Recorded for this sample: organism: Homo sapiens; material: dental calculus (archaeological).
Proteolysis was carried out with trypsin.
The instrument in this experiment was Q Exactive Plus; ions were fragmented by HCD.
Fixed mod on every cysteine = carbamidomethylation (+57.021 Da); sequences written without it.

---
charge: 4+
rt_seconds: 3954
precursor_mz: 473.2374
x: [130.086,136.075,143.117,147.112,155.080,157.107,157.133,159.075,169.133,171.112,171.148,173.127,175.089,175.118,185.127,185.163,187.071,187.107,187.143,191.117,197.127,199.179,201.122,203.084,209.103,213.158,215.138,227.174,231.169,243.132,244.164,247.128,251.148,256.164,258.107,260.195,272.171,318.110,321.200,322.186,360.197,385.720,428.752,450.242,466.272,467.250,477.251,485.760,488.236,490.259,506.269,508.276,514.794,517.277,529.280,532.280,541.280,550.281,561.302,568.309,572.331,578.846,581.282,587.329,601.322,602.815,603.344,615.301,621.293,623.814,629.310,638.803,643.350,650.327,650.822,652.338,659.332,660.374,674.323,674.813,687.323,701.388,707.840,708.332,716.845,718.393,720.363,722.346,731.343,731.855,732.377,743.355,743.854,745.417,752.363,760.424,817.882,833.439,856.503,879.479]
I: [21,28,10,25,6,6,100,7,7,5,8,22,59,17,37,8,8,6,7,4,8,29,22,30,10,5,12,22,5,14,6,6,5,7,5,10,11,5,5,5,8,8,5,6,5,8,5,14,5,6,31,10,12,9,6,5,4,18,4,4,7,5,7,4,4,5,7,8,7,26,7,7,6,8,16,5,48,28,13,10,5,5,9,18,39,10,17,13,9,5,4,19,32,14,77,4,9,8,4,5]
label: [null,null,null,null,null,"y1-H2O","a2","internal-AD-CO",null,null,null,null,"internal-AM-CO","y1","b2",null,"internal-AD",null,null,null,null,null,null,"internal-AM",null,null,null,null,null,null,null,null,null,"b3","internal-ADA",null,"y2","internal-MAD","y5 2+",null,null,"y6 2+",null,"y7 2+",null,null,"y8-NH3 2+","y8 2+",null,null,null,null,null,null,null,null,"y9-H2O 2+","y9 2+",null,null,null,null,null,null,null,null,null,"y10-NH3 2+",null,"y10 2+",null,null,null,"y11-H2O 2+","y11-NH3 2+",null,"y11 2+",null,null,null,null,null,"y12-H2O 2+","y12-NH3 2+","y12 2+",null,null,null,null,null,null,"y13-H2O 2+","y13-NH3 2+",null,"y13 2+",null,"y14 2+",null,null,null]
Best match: AIAMADAFEAEEGRRPR (prob. 99%)
PTMs: none; Chemical formula: C79H128N26O26S; Theoretical neutral mass: 1888.9214 Da; Precursor error: -0.5 ppm; Intensity explained: 50%; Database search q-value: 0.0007; Precursor neutral mass: 1888.920 Da; Stretches of unproven order: A1-I2, G13-R15